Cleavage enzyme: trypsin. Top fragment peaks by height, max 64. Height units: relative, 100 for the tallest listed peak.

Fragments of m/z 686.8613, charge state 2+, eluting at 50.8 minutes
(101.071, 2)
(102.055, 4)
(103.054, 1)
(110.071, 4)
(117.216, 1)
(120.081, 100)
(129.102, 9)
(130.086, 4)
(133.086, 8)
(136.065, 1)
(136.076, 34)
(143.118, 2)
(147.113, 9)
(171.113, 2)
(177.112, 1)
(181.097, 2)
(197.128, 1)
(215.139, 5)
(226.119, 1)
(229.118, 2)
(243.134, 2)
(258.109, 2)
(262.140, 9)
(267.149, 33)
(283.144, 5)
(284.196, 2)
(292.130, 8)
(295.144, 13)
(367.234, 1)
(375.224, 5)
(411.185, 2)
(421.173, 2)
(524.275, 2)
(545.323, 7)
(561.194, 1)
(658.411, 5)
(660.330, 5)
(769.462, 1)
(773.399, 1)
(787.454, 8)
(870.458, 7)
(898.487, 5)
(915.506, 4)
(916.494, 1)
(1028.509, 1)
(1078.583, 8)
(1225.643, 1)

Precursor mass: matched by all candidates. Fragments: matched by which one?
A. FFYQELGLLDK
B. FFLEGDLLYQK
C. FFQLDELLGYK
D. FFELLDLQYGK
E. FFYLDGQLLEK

Option A: FFYQELGLLDK. Matched ions (b and y): 10 for A, 4 for B, 4 for C, 4 for D and 5 for E.

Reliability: 0.99
Matched peaks:
m/z 120.081: imm(F)
m/z 136.076: imm(Y)
m/z 267.149: a(2)
m/z 295.144: b(2)
m/z 262.140: y(2)
m/z 147.113: y(1)
m/z 129.102: y(1)-H2O
m/z 292.130: internal-YQ
m/z 1078.583: y(9)
m/z 787.454: y(7)
m/z 545.323: y(5)
m/z 375.224: y(3)
m/z 898.487: y(8)-NH3
m/z 215.139: internal-EL-CO
m/z 658.411: y(6)
m/z 102.055: imm(E)
m/z 915.506: y(8)
m/z 130.086: y(1)-NH3
m/z 101.071: imm(Q)
m/z 258.109: internal-QE
m/z 143.118: internal-LG-CO
m/z 229.118: internal-LD
m/z 284.196: internal-LGL
m/z 171.113: internal-LG
m/z 243.134: internal-EL
m/z 421.173: internal-YQE
m/z 916.494: y(8) iso1
m/z 1225.643: y(10)